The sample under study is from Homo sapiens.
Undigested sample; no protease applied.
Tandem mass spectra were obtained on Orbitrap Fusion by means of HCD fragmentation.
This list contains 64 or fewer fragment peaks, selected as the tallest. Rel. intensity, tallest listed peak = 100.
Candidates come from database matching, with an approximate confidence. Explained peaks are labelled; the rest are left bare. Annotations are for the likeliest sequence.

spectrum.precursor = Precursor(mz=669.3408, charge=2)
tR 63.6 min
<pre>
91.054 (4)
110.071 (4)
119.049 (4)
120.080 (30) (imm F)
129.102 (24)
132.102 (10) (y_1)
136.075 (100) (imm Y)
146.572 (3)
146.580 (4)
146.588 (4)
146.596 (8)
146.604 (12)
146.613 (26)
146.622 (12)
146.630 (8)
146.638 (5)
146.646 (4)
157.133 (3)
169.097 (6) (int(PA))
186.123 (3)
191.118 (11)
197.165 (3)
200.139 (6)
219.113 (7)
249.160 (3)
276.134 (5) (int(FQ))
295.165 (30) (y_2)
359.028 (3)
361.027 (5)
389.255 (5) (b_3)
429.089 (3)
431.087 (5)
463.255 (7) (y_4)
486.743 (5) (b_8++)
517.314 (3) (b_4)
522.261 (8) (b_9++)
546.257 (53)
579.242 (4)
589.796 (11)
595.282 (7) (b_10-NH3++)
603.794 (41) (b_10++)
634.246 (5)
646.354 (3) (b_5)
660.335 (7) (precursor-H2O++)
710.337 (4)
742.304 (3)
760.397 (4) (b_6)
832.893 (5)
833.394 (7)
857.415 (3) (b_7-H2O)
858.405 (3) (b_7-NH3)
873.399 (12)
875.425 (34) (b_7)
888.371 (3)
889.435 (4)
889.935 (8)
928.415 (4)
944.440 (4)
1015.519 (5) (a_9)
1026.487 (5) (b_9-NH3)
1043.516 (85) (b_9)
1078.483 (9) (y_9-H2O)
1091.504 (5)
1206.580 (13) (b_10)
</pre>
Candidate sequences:
1) KIFQENDPAYI (confidence 0.99)
Precursor mass error: +0.5 ppm
Explained intensity: 58%
Cleavages seen: 8 of 10
From protein: Protein SHQ1 homolog (SHQ1, Q6PI26)
Neutral mass: 1336.667 Da
Order taken from the database: K1-F3